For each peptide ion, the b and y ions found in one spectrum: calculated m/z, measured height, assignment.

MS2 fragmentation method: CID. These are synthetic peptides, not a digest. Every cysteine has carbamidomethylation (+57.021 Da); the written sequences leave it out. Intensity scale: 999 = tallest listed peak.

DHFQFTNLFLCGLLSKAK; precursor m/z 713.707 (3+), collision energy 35
218.150(10) (y2)
253.093(140) (b2)
346.245(10) (y3)
400.162(70) (b3)
433.277(50) (y4)
438.752(20) (y8++)
445.693(10) (b7++)
495.294(40) (y9++)
502.235(50) (b8++)
528.220(50) (b4)
546.361(70) (y5)
568.828(40) (y10++)
575.769(30) (b9++)
625.370(40) (y11++)
632.311(30) (b10++)
659.445(50) (y6)
675.289(220) (b5)
682.392(30) (y12++)
716.466(20) (y7)
732.916(90) (y13++)
740.838(10) (b12++)
776.336(20) (b6)
797.380(40) (b13++)
806.450(180) (y14++)
853.922(20) (b14++)
870.479(350) (y15++)
876.497(270) (y8)
890.379(100) (b7)
897.438(10) (b15++)
944.013(999) (y16++)
961.485(20) (b16++)
989.581(170) (y9)
997.004(70) (b17++)
1003.463(120) (b8)
1136.650(60) (y10)
1150.532(70) (b9)
1263.616(30) (b10)

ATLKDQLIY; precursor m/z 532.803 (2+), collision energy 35
173.092(10) (b2)
182.081(350) (y1)
295.165(200) (y2)
385.724(110) (b7++)
414.271(20) (b4)
442.266(999) (b8++)
446.761(20) (y7++)
651.335(10) (y5)
657.357(40) (b6)
770.441(729) (b7)
779.430(30) (y6)
883.525(539) (b8)
892.514(60) (y7)

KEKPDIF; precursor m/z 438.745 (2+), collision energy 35
166.086(380) (y1)
242.150(10) (b4++)
258.145(50) (b2)
279.170(190) (y2)
299.663(80) (b5++)
310.176(20) (y5++)
356.205(999) (b6++)
374.697(10) (y6++)
386.240(120) (b3)
394.197(20) (y3)
483.293(20) (b4)
491.250(190) (y4)
598.320(300) (b5)
619.345(180) (y5)
711.404(470) (b6)
748.388(470) (y6)

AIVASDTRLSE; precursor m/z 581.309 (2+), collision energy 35
185.128(225) (b2)
235.092(437) (y2)
284.197(462) (b3)
348.177(187) (y3)
355.234(362) (b4)
404.196(12) (y7++)
407.725(75) (b8++)
439.714(25) (y8++)
442.266(212) (b5)
464.267(175) (b9++)
489.249(961) (y9++)
504.278(162) (y4)
507.783(749) (b10++)
545.791(37) (y10++)
557.293(187) (b6)
605.325(250) (y5)
658.341(100) (b7)
720.352(425) (y6)
807.384(999) (y7)
814.442(450) (b8)
878.421(961) (y8)
927.526(949) (b9)
977.490(549) (y9)
1014.558(549) (b10)

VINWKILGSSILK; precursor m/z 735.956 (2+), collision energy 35
213.160(30) (b2)
260.197(80) (y2)
302.687(20) (y6++)
327.203(240) (b3)
373.281(30) (y3)
460.313(80) (y4)
479.818(50) (y9++)
513.282(170) (b4)
547.345(110) (y5)
549.819(10) (b10++)
572.858(100) (y10++)
604.366(669) (y6)
606.361(60) (b11++)
629.880(899) (y11++)
641.377(100) (b5)
662.903(30) (b12++)
686.422(220) (y12++)
717.451(809) (y7)
754.461(250) (b6)
830.535(999) (y8)
867.545(310) (b7)
924.567(60) (b8)
958.630(609) (y9)
1011.599(50) (b9)
1098.631(60) (b10)
1144.709(240) (y10)
1211.715(90) (b11)
1258.752(200) (y11)
1324.799(100) (b12)

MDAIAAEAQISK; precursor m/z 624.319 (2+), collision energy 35
234.145(60) (y2)
247.075(80) (b2)
318.112(290) (b3)
347.229(70) (y3)
409.224(20) (y8++)
431.196(250) (b4)
465.766(10) (y9++)
475.287(170) (y4)
501.285(30) (y10++)
502.233(170) (b5)
546.325(230) (y5)
558.798(20) (y11++)
573.270(130) (b6)
675.367(270) (y6)
702.313(130) (b7)
746.404(529) (y7)
773.350(120) (b8)
817.441(999) (y8)
901.408(80) (b9)
930.525(130) (y9)
1001.563(110) (y10)
1014.492(140) (b10)
1101.525(130) (b11)
1116.589(20) (y11)

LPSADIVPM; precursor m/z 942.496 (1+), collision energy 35
484.240(100) (b5)
597.324(120) (b6)
696.393(999) (b7)
793.445(30) (b8)

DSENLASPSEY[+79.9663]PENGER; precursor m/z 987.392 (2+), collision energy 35
361.183(30) (y3)
446.152(20) (b4)
475.226(10) (y4)
559.236(120) (b5)
629.243(20) (y10++)
630.273(160) (b6)
672.759(40) (y11++)
701.321(310) (y6)
717.305(200) (b7)
764.819(30) (y13++)
814.358(10) (b8)
821.841(50) (y14++)
886.362(20) (y15++)
901.390(40) (b9)
929.878(40) (y16++)
944.351(220) (y7)
1030.432(40) (b10)
1073.394(30) (y8)
1160.426(150) (y9)
1257.478(999) (y10)
1273.462(160) (b11)
1344.510(709) (y11)
1415.547(220) (y12)
1528.632(50) (y13)
1613.600(20) (b14)
1799.664(20) (b16)